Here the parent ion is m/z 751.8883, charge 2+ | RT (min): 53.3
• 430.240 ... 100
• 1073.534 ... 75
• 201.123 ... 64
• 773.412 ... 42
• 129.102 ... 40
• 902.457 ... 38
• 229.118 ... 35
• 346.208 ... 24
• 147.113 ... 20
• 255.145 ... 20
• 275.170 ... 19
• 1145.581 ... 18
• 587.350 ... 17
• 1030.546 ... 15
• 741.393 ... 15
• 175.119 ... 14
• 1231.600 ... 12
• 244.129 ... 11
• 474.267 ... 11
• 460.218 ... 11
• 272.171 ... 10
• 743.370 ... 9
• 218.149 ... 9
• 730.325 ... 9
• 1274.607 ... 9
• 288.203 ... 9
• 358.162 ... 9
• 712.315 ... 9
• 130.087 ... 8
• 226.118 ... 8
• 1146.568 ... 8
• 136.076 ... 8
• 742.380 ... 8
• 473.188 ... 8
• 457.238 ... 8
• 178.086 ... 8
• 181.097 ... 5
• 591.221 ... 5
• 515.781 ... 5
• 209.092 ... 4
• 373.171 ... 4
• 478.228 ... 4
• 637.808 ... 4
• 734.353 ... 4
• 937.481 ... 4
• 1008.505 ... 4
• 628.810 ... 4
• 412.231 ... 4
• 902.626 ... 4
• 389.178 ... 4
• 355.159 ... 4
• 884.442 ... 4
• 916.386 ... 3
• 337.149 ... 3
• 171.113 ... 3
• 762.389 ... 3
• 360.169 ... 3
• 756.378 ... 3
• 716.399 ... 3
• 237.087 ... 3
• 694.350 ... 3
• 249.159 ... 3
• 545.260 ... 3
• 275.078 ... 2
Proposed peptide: [Gln->pyro-Glu]-QPPTAAGRPVDASPR, probability 99%
Mods: cyclisation to pyroglutamate on the N-terminus | Calculated monoisotopic mass: 1501.7637 Da | Mass error: -1.1 ppm | Matched intensity: 38% | Cleavages seen: 6 of 14 | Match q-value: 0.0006 | Observed mass: 1501.762 Da | Stretches of unproven order: Q1-P2, P3-A5, A6-R8, P9-D11, A12-S13
Annotated peaks:
y1: 175.119
y2: 272.171
y4: 430.240
y7: 741.393
b2: 209.092
b5: 478.228
b8: 762.389
b11: 1073.534
b13: 1231.600
y2-NH3: 255.145
y4-H2O: 412.231
y9-NH3: 937.481
b4-H2O: 389.178
b5-H2O: 460.218
a2: 181.097
p-NH3^2+: 743.370
internal TAA-H2O: 226.118
internal TAA: 244.129
internal VDAS: 373.171

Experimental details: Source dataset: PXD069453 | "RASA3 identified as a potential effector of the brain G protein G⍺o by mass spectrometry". This sample is of Mus musculus origin. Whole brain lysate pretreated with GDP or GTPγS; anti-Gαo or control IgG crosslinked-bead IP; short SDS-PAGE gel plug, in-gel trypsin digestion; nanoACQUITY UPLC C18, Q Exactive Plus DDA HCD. Sample conditions: material: whole brain lysate immunoprecipitate; treatment: anti-Gαo IP, GDP; dose: 100 µM nucleotide; extract: gel plug in-gel tryptic digest. The peptides result from digestion with trypsin. For these measurements the instrument was Q Exactive Plus.